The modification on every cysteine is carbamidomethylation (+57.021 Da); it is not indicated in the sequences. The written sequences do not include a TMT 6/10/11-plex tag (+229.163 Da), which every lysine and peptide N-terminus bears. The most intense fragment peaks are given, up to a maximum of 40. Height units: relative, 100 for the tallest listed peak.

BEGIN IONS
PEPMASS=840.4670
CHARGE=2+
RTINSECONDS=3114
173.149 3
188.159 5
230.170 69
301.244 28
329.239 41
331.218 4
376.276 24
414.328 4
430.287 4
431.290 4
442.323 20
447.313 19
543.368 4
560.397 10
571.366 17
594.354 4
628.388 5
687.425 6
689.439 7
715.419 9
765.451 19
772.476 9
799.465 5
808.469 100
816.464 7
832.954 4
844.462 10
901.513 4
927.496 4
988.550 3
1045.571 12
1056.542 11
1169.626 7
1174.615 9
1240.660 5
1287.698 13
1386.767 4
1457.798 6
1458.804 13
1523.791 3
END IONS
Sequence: VIEGSEM(ox)ELAK
Confidence in the match: 99%
Calculated mass: 1678.9217 Da
Precursor mass error: -1.4 ppm
Share of listed intensity explained: 86%
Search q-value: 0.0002
Neutral mass: 1678.919 Da
Peaks accounted for: 376.276 y1 | 447.313 y2 | 560.397 y3 | 689.439 y4 | 329.239 b1 | 442.323 b2 | 571.366 b3 | 628.388 b4 | 715.419 b5 | 844.462 b6 | 430.287 y2-NH3 | 772.476 y5-CH4SO | 901.513 y6-CH4SO | 988.550 y7-CH4SO | 1045.571 y8-CH4SO | 1174.615 y9-CH4SO | 1287.698 y10-CH4SO | 927.496 b7-CH4SO | 1056.542 b8-CH4SO | 1169.626 b9-CH4SO | 1240.660 b10-CH4SO | 301.244 a1 | 414.328 a2 | 543.368 a3 | 687.425 a5 | 816.464 a6 | 808.469 precursor-CH4SO++ | 230.170 intact tag

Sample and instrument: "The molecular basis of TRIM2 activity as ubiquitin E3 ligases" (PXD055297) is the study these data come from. Organisms in this study: Homo sapiens and Mus musculus. Sample conditions: method: TMT isobaric labelling, high pH reversed-phase fractionation, nanoLC-MS/MS DDA; fraction: fraction 10. The protease used was trypsin. Ions fragmented via HCD.